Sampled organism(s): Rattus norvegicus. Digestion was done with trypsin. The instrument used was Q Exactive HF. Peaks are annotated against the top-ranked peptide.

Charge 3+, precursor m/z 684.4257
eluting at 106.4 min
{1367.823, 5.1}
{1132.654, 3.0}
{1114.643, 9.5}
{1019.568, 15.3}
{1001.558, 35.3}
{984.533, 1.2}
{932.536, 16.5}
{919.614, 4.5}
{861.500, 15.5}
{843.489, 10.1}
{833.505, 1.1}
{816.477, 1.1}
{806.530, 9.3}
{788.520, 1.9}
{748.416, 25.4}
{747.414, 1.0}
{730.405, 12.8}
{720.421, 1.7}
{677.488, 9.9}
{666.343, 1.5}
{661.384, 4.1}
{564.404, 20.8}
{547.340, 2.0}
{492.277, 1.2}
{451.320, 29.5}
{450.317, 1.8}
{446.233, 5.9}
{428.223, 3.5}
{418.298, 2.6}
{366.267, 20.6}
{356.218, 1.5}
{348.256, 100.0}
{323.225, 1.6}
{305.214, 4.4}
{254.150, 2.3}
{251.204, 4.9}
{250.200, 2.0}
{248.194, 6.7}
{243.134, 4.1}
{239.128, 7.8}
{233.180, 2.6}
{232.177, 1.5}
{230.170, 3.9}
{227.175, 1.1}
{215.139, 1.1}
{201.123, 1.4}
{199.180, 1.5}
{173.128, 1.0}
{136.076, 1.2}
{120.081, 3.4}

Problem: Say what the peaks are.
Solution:
y1 +K(tmtpro) 451.320
y2 +L 564.404
y3 +L 677.488
y4 +E 806.530
y5 +L 919.614
b1 +(tmtpro)-I 418.298
b2 +E 547.340
b3 +N 661.384
b4 +S 748.416
b5 +L 861.500
b6 +A 932.536
b7 +S 1019.568
b8 +L 1132.654
y4-H2O 788.520
b4-H2O 730.405
b5-H2O 843.489
b7-H2O 1001.558
b8-H2O 1114.643
a4 720.421
a5 833.505
SL-CO internal 173.128
LL-CO internal 199.180
SL internal 201.123
LE-CO internal 215.139
LL internal 227.175
LE internal 243.134
LLE internal 356.218
tag ion 305.214

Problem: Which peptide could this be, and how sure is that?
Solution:
1. (tmtpro)-IENSLASLLELLK(tmtpro)	near certain, 99%

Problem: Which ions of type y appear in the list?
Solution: y1, y2, y3, y4 and y5.

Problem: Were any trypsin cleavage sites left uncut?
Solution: None were missed.

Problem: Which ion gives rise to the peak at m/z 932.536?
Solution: Peak at m/z 932.536, assigned b6: the first 6 residues (IENSLA), charge 1+.

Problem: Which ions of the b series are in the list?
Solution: b1, b2, b3, b4, b5, b6, b7 and b8.